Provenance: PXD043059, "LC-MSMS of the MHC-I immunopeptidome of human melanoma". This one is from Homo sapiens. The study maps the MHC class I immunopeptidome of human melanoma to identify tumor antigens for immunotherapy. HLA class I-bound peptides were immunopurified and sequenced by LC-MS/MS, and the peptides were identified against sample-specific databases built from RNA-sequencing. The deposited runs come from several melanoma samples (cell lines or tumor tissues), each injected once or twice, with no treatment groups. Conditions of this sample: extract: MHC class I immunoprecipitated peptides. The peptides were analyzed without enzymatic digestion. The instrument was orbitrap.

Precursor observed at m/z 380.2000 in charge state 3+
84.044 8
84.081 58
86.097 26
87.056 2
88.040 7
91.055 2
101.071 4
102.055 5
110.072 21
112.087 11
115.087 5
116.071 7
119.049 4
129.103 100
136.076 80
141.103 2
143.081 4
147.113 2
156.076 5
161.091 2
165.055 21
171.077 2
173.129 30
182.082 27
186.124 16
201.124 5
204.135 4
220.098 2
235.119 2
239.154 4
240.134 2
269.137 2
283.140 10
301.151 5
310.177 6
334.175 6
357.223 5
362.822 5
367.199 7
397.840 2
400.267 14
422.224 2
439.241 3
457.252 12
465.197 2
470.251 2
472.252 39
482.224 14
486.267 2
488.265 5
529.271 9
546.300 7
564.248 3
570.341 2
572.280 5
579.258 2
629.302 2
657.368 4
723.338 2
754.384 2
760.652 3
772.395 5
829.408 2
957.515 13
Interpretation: SIRDGKDGKY, probability 0.99
PTMs: none
Monoisotopic mass: 1137.5778 Da
Precursor mass error: +0.3 ppm
Explained intensity: 59%
Protein match: Interferon-induced protein 44 (IFI44, Q8TCB0)
Position in protein: 235-244
Order not shown by the fragments: S1-I2
Ions assigned:
136.076: immonium Y
84.081: immonium K-NH3
472.252: b4+
173.129: a2+
182.082: y1+
86.097: immonium L/I
186.124: int. GK
482.224: y4+
957.515: b9+
457.252: int. RDGK
112.087: immonium R-NH3
529.271: b5+
367.199: y3+
88.040: immonium D
310.177: y2+
334.175: y6++
301.151: int. DGK
357.223: b3+
772.395: b7+
201.124: b2+
657.368: b6+
829.408: b8+
470.251: b9-H2O++
754.384: b7-H2O+
465.197: y4-NH3+